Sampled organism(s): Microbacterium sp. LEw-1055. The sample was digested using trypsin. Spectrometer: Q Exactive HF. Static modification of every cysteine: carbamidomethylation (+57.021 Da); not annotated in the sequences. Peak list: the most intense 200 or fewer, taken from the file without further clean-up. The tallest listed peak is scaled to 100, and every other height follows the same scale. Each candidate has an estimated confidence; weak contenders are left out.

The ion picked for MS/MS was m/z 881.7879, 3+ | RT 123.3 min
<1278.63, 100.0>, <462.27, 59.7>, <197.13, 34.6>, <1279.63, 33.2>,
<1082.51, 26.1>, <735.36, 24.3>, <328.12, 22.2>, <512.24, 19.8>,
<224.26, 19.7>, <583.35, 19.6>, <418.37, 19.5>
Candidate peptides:
1. LEAGVLPDDIASALPVFEAGTDVSTR (about even, 60%)
2. anything else (about even, 40%)
Measured neutral mass: 2642.342 Da
Interpreted peaks:
462.27  y4
735.36  y7
1082.51  y10
1278.63  y12
583.35  b6
197.13  PV internal
512.24  PDDIA internal
1279.63  y12 iso1